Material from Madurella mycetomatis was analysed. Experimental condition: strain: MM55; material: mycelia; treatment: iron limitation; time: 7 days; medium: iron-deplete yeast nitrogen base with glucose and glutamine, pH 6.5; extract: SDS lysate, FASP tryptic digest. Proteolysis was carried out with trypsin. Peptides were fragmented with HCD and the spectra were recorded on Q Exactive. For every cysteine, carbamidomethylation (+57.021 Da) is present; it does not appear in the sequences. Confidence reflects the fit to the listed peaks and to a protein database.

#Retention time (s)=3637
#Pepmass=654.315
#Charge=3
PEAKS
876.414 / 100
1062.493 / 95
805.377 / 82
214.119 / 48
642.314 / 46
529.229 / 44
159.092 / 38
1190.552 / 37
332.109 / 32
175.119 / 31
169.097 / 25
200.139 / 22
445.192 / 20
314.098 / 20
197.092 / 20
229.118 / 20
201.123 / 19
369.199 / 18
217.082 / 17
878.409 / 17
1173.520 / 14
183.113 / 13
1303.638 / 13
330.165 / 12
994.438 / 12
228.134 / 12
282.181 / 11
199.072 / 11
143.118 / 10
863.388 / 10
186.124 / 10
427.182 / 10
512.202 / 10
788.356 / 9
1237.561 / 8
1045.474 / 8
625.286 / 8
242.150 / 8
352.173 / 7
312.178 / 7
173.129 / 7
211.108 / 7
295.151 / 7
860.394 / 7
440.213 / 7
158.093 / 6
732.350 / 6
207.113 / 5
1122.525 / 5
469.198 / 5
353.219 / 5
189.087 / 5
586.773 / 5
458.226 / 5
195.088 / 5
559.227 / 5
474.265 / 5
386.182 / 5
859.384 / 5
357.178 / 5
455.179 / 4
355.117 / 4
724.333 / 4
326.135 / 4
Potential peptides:
  VNLDTDLQWAYLCGHR: 0.99
PTMs: only the fixed ones; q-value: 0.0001; From protein: Fructose-bisphosphate aldolase (MMYC01_201349, G0Z837); Species: Madurella mycetomatis; Neutral mass: 1959.923 Da; Residues the ladder does not order: V1-N2, L3-D6
Peak annotations: y1 at 175.119 | y2 at 312.178 | y3 at 369.199 | y4 at 529.229 | y5 at 642.314 | y6 at 805.377 | y7 at 876.414 | y8 at 1062.493 | y9 at 1190.552 | y10 at 1303.638 | b2 at 214.119 | y1-NH3 at 158.093 | y2-NH3 at 295.151 | y3-NH3 at 352.173 | y4-NH3 at 512.202 | y5-NH3 at 625.286 | y6-NH3 at 788.356 | y7-NH3 at 859.384 | y8-NH3 at 1045.474 | y9-NH3 at 1173.520 | b2-NH3 at 197.092 | a2 at 186.124 | int DT-CO at 189.087 | int GH at 195.088 | int DT-H2O at 199.072 | int NL-CO at 200.139 | int LD-CO at 201.123 | int DT at 217.082 | int NL at 228.134 | int LD at 229.118 | int LQ at 242.150 | int DTD-H2O at 314.098 | int LDT at 330.165 | int DTD at 332.109 | int CGH at 355.117 | int DLQ at 357.178 | int QWA at 386.182 | int LDTD at 445.192 | int TDLQ at 458.226 | imm(W) at 159.092